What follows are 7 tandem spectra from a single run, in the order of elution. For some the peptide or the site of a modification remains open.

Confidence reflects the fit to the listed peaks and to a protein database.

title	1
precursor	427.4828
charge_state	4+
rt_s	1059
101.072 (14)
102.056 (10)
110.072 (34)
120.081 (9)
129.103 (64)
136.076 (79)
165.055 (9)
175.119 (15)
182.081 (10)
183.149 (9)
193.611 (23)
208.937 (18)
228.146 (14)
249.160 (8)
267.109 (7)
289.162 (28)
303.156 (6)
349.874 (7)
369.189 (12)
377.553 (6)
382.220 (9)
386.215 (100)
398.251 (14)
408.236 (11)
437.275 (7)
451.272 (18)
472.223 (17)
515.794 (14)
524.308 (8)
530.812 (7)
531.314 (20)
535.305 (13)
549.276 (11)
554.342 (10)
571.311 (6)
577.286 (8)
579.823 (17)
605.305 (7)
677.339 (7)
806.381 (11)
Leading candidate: RAPTKPIHEQYPGGR
Est. probability: 99%
Runners-up: none found
Residues the ladder does not order: R1-A2, P3-K5, P6-I7
Peak identities:
| m/z | ion |
|---|---|
| 386.215 | y4 |
| 136.076 | immonium Y |
| 110.072 | immonium H |
| 289.162 | y3 |
| 193.611 | y4^2+ |
| 451.272 | b8^2+ |
| 579.823 | b10^2+ |
| 472.223 | y8^2+ |
| 175.119 | y1 |
| 101.072 | immonium Q |
| 228.146 | b2 |
| 515.794 | b9^2+ |
| 369.189 | y4-17 |
| 806.381 | y7 |
| 549.276 | y5 |
| 408.236 | b4-18 |
| 554.342 | b5 |
| 102.056 | immonium E |
| 577.286 | y10^2+ |
| 677.339 | y6 |
| 267.109 | HE internal |
| 605.305 | PIHEQ internal |
| 571.311 | b10-17^2+ |

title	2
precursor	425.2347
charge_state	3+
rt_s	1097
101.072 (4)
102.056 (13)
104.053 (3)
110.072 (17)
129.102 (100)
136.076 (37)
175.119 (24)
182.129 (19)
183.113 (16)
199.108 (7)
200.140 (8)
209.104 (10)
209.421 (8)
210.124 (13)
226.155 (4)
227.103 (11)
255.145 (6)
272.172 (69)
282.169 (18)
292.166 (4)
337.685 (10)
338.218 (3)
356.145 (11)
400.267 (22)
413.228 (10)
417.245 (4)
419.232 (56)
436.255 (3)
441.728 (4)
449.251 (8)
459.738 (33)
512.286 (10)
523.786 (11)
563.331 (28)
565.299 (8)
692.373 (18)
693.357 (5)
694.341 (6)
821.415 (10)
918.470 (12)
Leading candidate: QVKPEEYKPR
Est. probability: 99%
Runners-up: none found
Residues the ladder does not order: Q1-V2
Peak identities:
| m/z | ion |
|---|---|
| 272.172 | y2 |
| 419.232 | p-18^3+ |
| 136.076 | immonium Y |
| 459.738 | y7^2+ |
| 563.331 | y4 |
| 175.119 | y1 |
| 400.267 | y3 |
| 282.169 | y4^2+ |
| 692.373 | y5 |
| 102.056 | immonium E |
| 210.124 | b2-18 |
| 918.470 | y7 |
| 523.786 | y8^2+ |
| 356.145 | PEE internal |
| 227.103 | PE internal |
| 337.685 | y5-18^2+ |
| 821.415 | y6 |
| 200.140 | a2 |
| 565.299 | b5-17 |
| 199.108 | PE-28 internal |
| 694.341 | b6-17 |
| 255.145 | y2-17 |
| 693.357 | b6-18 |
| 292.166 | YK internal |
| 101.072 | a1 |
| 226.155 | KP internal |
| 338.218 | b3-18 |
| 436.255 | b4-17 |

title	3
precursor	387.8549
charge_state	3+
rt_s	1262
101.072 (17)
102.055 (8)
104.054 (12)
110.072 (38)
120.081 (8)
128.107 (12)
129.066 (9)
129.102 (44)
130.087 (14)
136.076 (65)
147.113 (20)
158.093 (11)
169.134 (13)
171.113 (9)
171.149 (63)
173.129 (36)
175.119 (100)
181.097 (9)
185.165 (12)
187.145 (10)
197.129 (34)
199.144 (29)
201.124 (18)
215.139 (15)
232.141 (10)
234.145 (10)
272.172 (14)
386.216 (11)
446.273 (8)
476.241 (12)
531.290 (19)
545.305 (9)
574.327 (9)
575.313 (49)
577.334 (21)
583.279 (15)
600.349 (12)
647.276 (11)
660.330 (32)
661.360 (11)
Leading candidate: VTNSLMM(ox)HGR
Est. probability: 50%
Runners-up: VTNSLM(ox)MHGR - 40%
Positional isomers that this scan does not fully resolve.
Peak identities (best match):
| m/z | ion |
|---|---|
| 175.119 | y1 |
| 110.072 | immonium H |
| 173.129 | a2 |
| 201.124 | b2 |
| 583.279 | y5-64 |
| 104.054 | immonium M |
| 158.093 | y1-17 |
| 647.276 | y5 |
| 232.141 | y2 |

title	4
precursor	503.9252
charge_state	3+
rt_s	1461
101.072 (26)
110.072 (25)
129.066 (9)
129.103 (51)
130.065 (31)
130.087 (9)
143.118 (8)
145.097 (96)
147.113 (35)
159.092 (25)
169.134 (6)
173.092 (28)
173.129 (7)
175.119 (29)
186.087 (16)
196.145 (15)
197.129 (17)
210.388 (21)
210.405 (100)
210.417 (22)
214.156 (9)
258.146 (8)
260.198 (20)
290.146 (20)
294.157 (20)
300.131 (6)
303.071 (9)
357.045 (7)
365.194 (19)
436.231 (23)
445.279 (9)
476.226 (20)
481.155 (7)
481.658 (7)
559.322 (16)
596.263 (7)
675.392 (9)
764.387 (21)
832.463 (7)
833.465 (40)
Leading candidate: GVHAAC(cam)QNLNANLK
Est. probability: 99%
Runners-up: none found
Residues the ladder does not order: G1-H3, Q7-L9, A11-N12
Peak identities:
| m/z | ion |
|---|---|
| 129.103 | a2 |
| 147.113 | y1 |
| 101.072 | immonium Q |
| 110.072 | immonium H |
| 436.231 | b5 |
| 294.157 | b3 |
| 260.198 | y2 |
| 476.226 | b9^2+ |
| 365.194 | b4 |
| 559.322 | y5 |
| 445.279 | y4 |
| 130.087 | y1-17 |
| 596.263 | b6 |
| 300.131 | NAN internal |

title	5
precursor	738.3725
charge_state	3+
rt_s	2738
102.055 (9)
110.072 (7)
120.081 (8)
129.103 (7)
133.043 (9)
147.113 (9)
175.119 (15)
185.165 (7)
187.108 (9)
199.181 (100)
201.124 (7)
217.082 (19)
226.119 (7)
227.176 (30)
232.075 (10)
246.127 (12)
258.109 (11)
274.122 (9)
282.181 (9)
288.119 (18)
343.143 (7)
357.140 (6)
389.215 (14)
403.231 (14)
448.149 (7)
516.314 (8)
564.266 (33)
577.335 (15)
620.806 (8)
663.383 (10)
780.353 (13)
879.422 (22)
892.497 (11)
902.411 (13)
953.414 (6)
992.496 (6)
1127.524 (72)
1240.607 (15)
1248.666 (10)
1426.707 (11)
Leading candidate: LISEAC(cam)ISVLPQGGHFDVDR
Est. probability: 90%
Runners-up: none found
Residues the ladder does not order: S3-I7, S8-V9, P11-Q12, G13-D17, V18-D19
Peak identities:
| m/z | ion |
|---|---|
| 199.181 | a2 |
| 1127.524 | y10 |
| 564.266 | y10^2+ |
| 227.176 | b2 |
| 217.082 | SE internal |
| 288.119 | SEA internal |
| 1240.607 | y11 |
| 175.119 | y1 |
| 389.215 | y3 |
| 902.411 | y8 |
| 246.127 | C(cam)I-28 internal |
| 1426.707 | y13 |
| 232.075 | AC(cam) internal |
| 187.108 | SV internal |
| 102.055 | immonium E |
| 274.122 | C(cam)I internal |
| 133.043 | immonium C(cam) |
| 620.806 | y11^2+ |
| 120.081 | immonium F |
| 448.149 | SEAC(cam) internal |
| 226.119 | PQ internal |
| 201.124 | IS internal |
| 110.072 | immonium H |

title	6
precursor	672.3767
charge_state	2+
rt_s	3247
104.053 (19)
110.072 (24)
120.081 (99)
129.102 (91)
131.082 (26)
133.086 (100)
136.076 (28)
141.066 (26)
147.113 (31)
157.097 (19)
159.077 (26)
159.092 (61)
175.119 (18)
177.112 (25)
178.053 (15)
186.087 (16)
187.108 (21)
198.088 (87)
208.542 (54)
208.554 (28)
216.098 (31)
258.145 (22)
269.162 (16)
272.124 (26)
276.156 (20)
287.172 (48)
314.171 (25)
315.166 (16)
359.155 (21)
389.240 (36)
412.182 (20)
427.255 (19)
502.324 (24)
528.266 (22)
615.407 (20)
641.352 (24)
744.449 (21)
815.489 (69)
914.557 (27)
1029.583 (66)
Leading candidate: ASGVDVAELLLEK
Est. probability: 99%
Runners-up: none found
Residues the ladder does not order: A1-S2
Peak identities:
| m/z | ion |
|---|---|
| 129.102 | y1-18 |
| 198.088 | b3-18 |
| 815.489 | y7 |
| 1029.583 | y9 |
| 287.172 | a4 |
| 389.240 | y3 |
| 147.113 | y1 |
| 216.098 | b3 |
| 914.557 | y8 |
| 159.077 | b2 |
| 141.066 | b2-18 |
| 131.082 | a2 |
| 272.124 | GVD internal |
| 314.171 | VDV internal |
| 502.324 | y4 |
| 258.145 | y2-18 |
| 744.449 | y6 |
| 359.155 | SGVD internal |
| 615.407 | y5 |
| 276.156 | y2 |
| 412.182 | b5-18 |
| 157.097 | GV internal |
| 427.255 | AELL internal |
| 315.166 | b4 |

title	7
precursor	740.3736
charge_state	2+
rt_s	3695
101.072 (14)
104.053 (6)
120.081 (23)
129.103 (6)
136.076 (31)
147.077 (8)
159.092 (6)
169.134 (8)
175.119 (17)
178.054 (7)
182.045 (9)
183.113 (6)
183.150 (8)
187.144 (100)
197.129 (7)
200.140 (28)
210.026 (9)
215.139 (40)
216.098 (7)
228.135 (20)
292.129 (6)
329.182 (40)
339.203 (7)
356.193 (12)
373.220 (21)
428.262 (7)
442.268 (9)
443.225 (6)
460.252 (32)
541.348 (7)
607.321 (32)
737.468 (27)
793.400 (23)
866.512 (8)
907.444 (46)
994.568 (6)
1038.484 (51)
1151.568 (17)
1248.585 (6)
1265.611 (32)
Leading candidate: TLNLMNWFSPTR
Est. probability: 99%
Runners-up: none found
Residues the ladder does not order: T1-L2, P10-T11
Peak identities:
| m/z | ion |
|---|---|
| 187.144 | a2 |
| 1038.484 | y8 |
| 907.444 | y7 |
| 215.139 | b2 |
| 329.182 | b3 |
| 607.321 | y5 |
| 1265.611 | y10 |
| 460.252 | y4 |
| 200.140 | LN-28 internal |
| 793.400 | y6 |
| 120.081 | immonium F |
| 373.220 | y3 |
| 228.135 | LN internal |
| 175.119 | y1 |
| 1151.568 | y9 |
| 356.193 | y3-17 |
| 442.268 | b4 |
| 197.129 | b2-18 |
| 443.225 | y4-17 |
| 159.092 | immonium W |
| 104.053 | immonium M |
| 1248.585 | y10-17 |

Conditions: Source organism: Macrostomum lignano. The sample: strain: DV1; material: tail tissue; extract: deglycosylated. Digestion enzyme: trypsin. Run on Q Exactive, fragmented with HCD.